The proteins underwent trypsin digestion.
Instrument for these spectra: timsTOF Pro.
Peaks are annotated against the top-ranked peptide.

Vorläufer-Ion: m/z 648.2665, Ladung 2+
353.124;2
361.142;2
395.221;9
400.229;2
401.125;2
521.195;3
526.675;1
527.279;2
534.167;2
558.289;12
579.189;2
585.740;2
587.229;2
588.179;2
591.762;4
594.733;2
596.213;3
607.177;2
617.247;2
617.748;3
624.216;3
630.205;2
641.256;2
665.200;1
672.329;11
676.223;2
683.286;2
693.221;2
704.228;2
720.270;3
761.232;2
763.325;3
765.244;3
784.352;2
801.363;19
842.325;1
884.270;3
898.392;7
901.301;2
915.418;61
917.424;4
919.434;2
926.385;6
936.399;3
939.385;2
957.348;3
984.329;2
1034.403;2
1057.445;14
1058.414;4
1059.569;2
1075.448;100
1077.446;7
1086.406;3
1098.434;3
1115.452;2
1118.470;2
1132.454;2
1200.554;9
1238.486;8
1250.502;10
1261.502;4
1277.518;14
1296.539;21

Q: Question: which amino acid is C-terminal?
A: It is lysine (K).

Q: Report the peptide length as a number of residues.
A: A total of 10 residues.

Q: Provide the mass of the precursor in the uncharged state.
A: Neutral mass = 2 × (m/z − 1.00728) = 1294.518 Da.

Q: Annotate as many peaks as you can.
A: a3 (353.124), y3 (395.221), int NENY (521.195), y4 (558.289), a5 (596.213), b5-17 (607.177), b5 (624.216), y5 (672.329), y6-17 (784.352), y6 (801.363), b7-17 (884.270), y7-17 (898.392), b7 (901.301), y7 (915.418), b8-18 (984.329), y8-18 (1057.445), y8-17 (1058.414), y8 (1075.448), y9 (1238.486)

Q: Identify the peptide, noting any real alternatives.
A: GYC[+57.0215]NENYTFK (firm)

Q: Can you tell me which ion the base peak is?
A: Identity of m/z 1075.448: y8 - the last 8 residues (CNENYTFK), charge 1+.